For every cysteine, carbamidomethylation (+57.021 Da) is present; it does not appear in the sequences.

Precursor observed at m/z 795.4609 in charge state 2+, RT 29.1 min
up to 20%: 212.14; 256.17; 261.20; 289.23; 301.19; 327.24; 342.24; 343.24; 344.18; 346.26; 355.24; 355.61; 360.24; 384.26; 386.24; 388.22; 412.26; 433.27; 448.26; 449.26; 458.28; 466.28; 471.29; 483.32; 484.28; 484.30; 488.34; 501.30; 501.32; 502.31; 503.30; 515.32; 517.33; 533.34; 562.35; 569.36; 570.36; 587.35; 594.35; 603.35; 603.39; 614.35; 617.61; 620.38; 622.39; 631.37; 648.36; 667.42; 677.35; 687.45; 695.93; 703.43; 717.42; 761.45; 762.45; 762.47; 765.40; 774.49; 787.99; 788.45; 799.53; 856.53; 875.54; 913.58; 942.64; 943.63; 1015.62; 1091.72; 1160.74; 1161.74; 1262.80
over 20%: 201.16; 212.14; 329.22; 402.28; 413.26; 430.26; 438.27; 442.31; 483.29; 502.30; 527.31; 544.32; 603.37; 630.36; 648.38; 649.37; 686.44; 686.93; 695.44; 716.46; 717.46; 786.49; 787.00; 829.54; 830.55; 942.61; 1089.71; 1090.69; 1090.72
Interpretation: SLQTAFIILDEVIK
Estimated confidence: near certain
Modifications: none; Chemical formula: C74H124N16O22; Precursor mass error: -0.2 ppm; Explained intensity: 48%; Bonds covered: 9 of 13; Precursor neutral mass: 1588.907 Da; Cleavage: one end was not made by the enzyme; Order taken from the database: S1-L2, E11-K14
Labelled peaks: 488.34: y4 | 603.37: y5 | 716.46: y6 | 829.54: y7 | 942.61: y8 | 1089.71: y9 | 1160.74: y10 | 695.44: y12^2 | 201.16: b2 | 329.22: b3 | 430.26: b4 | 501.32: b5 | 648.38: b6 | 761.45: b7 | 342.24: y3-NH3 | 471.29: y4-NH3 | 412.26: b4-H2O | 413.26: b4-NH3 | 483.29: b5-H2O | 630.36: b6-H2O | 856.53: b8-H2O | 301.19: a3 | 402.28: a4 | 620.38: a6 | 786.49: precursor-H2O^2 | 649.37: b6+i | 717.42: y6+i | 830.55: y7+i | 1161.74: y10+i

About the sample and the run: Organism of origin: Saccharomyces cerevisiae. Conditions of this sample: strain: BY4741; material: isolated vacuoles; genotype: wild type; time: stationary phase. Digest: trypsin. MS2 resolution: low (0.5 m/z tolerance).